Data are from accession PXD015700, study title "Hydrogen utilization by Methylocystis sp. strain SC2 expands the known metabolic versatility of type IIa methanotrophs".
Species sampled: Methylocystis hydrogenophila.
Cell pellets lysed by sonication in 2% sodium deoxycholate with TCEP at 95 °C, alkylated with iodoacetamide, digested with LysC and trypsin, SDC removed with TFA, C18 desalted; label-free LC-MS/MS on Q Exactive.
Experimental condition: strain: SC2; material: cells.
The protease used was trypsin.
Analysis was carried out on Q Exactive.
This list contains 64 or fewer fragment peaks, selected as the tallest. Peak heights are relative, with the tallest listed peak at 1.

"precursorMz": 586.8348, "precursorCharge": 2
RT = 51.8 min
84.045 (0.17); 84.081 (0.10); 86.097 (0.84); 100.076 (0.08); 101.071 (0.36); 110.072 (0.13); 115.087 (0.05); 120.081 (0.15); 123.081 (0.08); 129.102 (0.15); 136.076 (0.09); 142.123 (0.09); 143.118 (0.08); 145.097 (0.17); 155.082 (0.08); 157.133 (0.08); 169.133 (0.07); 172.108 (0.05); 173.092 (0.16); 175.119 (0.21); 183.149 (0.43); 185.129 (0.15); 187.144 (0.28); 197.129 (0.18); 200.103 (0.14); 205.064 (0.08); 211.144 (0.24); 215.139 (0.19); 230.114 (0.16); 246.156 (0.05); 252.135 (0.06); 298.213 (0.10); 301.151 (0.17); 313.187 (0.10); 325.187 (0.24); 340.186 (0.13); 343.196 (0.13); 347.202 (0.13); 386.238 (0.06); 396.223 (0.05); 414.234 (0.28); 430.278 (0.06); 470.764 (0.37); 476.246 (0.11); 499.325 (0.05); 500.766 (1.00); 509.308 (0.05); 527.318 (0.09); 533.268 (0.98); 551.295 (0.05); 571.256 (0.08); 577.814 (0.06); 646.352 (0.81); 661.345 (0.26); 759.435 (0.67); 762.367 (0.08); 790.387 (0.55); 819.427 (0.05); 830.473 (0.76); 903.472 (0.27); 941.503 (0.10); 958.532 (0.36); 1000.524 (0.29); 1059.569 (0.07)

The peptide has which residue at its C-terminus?
Arginine, written R.

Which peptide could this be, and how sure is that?
LTQALLGEATR
Confidence in the match: 0.99

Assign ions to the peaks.
175.119 → y1
347.202 → y3
476.246 → y4
533.268 → y5
646.352 → y6
759.435 → y7
830.473 → y8
958.532 → y9
1059.569 → y10
215.139 → b2
343.196 → b3
414.234 → b4
527.318 → b5
941.503 → y9-17
470.764 → y9-18^2
197.129 → b2-18
325.187 → b3-18
396.223 → b4-18
509.308 → b5-18
187.144 → a2
386.238 → a4
499.325 → a5
145.097 → internal AT-28
155.082 → internal AT-18
157.133 → internal AL-28
172.108 → internal QA-28
173.092 → internal AT
185.129 → internal AL
200.103 → internal QA
230.114 → internal TQ
298.213 → internal ALL
301.151 → internal TQA
313.187 → internal QAL
84.045 → imm E-18
86.097 → imm L/I
101.071 → imm Q

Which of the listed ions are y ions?
y1, y3, y4, y5, y6, y7, y8, y9 and y10.

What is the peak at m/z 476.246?
m/z 476.246: y4, the last 4 residues (EATR), charge 1+.

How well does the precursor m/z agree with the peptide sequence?
Calc. m/z 586.8353, error -0.9 ppm.

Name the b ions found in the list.
b2, b3, b4 and b5.